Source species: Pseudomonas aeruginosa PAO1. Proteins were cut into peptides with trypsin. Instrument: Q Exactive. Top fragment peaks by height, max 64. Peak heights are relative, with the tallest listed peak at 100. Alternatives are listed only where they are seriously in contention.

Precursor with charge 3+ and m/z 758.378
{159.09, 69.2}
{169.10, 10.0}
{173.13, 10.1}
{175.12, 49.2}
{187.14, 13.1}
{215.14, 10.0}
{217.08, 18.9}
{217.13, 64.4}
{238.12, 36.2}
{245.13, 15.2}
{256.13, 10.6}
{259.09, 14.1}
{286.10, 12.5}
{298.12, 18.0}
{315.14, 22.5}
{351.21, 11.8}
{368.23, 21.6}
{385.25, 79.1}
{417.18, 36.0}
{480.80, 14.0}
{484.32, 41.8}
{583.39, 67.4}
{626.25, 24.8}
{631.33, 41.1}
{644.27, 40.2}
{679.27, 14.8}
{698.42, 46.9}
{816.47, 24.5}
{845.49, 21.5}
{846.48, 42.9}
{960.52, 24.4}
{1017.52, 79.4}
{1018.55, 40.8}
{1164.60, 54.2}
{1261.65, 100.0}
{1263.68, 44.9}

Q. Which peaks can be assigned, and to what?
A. Imm-W = 159.09; int(AP) = 169.10; y1 = 175.12; int(PF-CO) = 217.13; int(PAS-H2O) = 238.12; int(PF) = 245.13; int(PAS) = 256.13; b2 = 259.09; int(WQ) = 315.14; y3-NH3 = 368.23; y3 = 385.25; a3 = 417.18; y4 = 484.32; y5 = 583.39; b5-H2O = 626.25; y11²⁺ = 631.33; b5 = 644.27; int(PFGDFD) = 679.27; y6 = 698.42; y7 = 845.49; y10 = 1164.60; y11 = 1261.65

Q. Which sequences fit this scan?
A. EEWQAPASLPFGDFDVVPLR (confident)

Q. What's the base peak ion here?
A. m/z 1261.65 represents y11, namely the last 11 residues (PFGDFDVVPLR), charge 1+.